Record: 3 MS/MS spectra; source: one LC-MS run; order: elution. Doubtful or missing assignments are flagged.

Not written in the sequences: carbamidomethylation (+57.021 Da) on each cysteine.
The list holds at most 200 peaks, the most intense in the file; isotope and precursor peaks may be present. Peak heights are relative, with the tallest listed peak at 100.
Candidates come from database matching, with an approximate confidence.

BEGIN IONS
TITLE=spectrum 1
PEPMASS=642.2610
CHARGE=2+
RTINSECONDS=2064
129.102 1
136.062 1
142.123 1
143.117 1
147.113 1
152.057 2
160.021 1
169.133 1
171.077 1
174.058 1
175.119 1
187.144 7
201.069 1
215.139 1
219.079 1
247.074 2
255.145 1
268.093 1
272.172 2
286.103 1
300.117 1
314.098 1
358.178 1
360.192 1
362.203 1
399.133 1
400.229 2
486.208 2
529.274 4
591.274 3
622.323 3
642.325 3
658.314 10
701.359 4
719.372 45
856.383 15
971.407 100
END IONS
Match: TLDS(+79.97)EEEQPR - 0.99
Order not fixed by the main ion series: T1-L2, D3-E5
Fragment annotation: 971.407 y8-H3PO4+, 856.383 y7-H3PO4+, 658.314 y5+, 187.144 a2+, 529.274 y4+, 272.172 y2+, 486.208 y8-H3PO4++, 400.229 y3+, 215.139 b2+, 255.145 y2-NH3+, 175.119 y1+

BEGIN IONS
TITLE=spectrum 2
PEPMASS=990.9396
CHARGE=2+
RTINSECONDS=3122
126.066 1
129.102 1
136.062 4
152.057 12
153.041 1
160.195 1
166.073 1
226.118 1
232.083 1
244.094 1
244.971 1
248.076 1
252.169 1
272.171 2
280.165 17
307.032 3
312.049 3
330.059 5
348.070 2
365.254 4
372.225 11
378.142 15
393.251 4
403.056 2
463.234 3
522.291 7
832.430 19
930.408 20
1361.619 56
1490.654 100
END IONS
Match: S(+79.97)PLIESTANMENNQPQK - 0.90
Order not fixed by the main ion series: S1-L3, S6-Q14, P15-K17
Fragment annotation: 1490.654 y13+, 1361.619 y12+, 280.165 b3-H3PO4+, 378.142 b3+, 372.225 y3+, 522.291 b5-H3PO4+, 393.251 b4-H3PO4+, 226.118 int. QP, 244.094 int. EN, 129.102 y1-H2O+

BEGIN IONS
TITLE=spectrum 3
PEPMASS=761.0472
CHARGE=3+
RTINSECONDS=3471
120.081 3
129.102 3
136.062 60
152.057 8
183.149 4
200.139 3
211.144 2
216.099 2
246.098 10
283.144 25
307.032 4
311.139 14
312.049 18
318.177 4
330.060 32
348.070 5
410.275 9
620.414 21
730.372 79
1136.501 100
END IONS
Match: FYTNPIAKPIPQT(+79.97)PESVGNK - 0.60
Fragment annotation: 1136.501 y10+, 730.372 y7+, 283.144 a2+, 620.414 int. PIAKPI, 311.139 b2+, 410.275 int. PIAK, 183.149 int. PI-CO, 318.177 y3+, 120.081 immonium F, 200.139 int. AK, 129.102 y1-H2O+, 211.144 int. PI, 216.099 int. TN

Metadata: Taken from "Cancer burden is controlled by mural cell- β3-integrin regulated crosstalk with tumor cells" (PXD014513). Taxon: Mus musculus. The study asks how beta3-integrin on mural cells (pericytes) controls paracrine crosstalk with tumor cells. Phosphoproteomes were compared between wild-type and beta3-integrin-null pericytes, and between B16F0 melanoma cells treated for 24 hours with conditioned medium from wild-type or beta3-integrin-null pericytes. Experimental condition: extract: TiO2 phosphopeptide enrichment. For digestion, trypsin was used. MS used: Q Exactive Plus.